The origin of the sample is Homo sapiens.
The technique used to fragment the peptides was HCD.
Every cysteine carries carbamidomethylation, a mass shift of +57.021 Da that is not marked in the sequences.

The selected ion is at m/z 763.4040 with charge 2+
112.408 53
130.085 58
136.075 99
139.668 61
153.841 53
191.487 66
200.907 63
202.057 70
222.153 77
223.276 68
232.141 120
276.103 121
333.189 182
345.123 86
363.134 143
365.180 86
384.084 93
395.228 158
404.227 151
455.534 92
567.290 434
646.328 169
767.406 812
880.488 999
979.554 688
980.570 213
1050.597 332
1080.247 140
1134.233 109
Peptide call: ISM[Oxidation]QAVLSLYATGR, probability 0.99
Modifications: oxidation on M3 | Molecular formula: C66H112N18O21S | Theoretical neutral mass: 1524.7970 Da | Matched intensity: 75% | Cleavages seen: 8 of 13 | Stretches of unproven order: I1-Q4, S8-L9, G13-R14
Peak labels: {"y8": 880.488, "y7": 767.406, "y9": 979.554, "y5": 567.290, "y10": 1050.597, "y3": 333.189, "b6": 646.328, "y4": 404.227, "int SM[Oxidation]Q": 363.134, "int M[Oxidation]Q": 276.103, "y2": 232.141, "Imm-Y": 136.075, "int SM[Oxidation]Q-18": 345.123}